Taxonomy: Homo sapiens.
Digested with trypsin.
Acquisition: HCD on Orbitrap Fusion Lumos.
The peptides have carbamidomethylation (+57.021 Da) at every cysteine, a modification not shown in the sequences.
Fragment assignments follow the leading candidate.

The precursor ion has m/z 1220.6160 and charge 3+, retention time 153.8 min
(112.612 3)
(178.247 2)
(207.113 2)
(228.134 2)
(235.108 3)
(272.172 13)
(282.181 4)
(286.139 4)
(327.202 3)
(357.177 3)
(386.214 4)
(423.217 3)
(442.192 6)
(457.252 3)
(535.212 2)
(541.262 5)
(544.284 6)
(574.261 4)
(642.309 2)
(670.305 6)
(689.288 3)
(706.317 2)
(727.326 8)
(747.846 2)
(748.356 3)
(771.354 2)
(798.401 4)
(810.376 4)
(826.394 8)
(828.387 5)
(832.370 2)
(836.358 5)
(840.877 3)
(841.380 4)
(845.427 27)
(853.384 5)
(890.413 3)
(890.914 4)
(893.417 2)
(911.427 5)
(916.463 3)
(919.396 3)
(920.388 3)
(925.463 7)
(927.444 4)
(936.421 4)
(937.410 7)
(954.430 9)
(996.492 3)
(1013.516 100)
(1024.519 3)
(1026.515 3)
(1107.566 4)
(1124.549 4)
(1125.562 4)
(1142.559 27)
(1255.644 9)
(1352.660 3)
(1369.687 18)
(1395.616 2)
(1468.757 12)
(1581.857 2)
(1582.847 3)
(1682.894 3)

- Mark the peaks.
    272.172 y2
  386.214 y3
  457.252 y4
  544.284 y5
  845.427 y8
  423.217 y8 2+
  916.463 y9
  1013.516 y10
  1142.559 y11
  1255.644 y12
  1369.687 y13
  1468.757 y14
  1682.894 y16
  235.108 b2
  535.212 b5
  706.317 b6
  853.384 b7
  954.430 b8
  1395.616 b12
  747.846 b13 2+
  840.877 b15 2+
  890.413 b16 2+
  996.492 y10-NH3
  1124.549 y11-H2O
  1352.660 y13-NH3
  689.288 b6-NH3
  836.358 b7-NH3
  936.421 b8-H2O
  937.410 b8-NH3
  832.370 b15-NH3 2+
  207.113 a2
  228.134 internal-QV
  286.139 internal-TPS
  327.202 internal-LVN
  357.177 internal-EQV
  442.192 internal-PSEQ
  541.262 internal-PSEQV
  574.261 internal-PGFSAN
  670.305 internal-PSEQVE
  841.380 b15 2+ iso1
  890.914 b16 2+ iso1
  1125.562 y11-H2O iso1

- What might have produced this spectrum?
  AYANDK[Carbamyl]FTPSEQVEGVVVTLVNLEPAPGFSANPR (90%)

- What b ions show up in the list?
  b2, b5, b6, b7, b8, b12, b13, b15 and b16.

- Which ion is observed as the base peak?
  The annotation at m/z 1013.516 is y10, which stands for the last 10 residues (PAPGFSANPR), charge 1+.